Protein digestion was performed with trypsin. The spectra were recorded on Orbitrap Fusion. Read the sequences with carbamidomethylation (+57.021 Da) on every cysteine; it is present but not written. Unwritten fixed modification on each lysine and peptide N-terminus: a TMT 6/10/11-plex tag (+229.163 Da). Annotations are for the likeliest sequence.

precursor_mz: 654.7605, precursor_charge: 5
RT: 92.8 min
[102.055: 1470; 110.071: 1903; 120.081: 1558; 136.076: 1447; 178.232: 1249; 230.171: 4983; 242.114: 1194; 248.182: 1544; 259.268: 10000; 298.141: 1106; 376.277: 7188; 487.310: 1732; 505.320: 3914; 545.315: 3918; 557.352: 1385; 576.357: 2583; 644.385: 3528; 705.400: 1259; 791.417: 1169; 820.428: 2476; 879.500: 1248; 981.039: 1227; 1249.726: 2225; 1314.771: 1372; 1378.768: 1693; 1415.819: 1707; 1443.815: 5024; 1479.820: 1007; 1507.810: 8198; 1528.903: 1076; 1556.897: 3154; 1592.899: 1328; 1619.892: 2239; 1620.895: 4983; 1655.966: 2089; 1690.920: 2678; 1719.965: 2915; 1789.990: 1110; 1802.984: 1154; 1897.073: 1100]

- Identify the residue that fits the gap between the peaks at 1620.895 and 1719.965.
  They sit 99.070 apart, and that matches valine (V) (residue mass 99.068).

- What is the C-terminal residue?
  That is lysine (K).

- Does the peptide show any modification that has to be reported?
  Yes, namely oxidation on M5.

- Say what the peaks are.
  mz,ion
376.277,y1
505.320,y2
576.357,y3
705.400,y4
820.428,y5
545.315,b3
644.385,b4
791.417,b5
1249.726,b7
1378.768,b8
1507.810,b9
1620.895,b10
1719.965,b11
487.310,y2-H2O
1314.771,b8-CH4SO
1443.815,b9-CH4SO
1556.897,b10-CH4SO
1655.966,b11-CH4SO
981.039,b14-H2O++
1479.820,a9
1592.899,a10
102.055,imm. E
230.171,intact tag

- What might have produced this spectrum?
  1) ISDVM[Oxidation]TKEELVTASVGTTLDEAEK, probability 99%

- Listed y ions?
  y1, y2, y3, y4 and y5.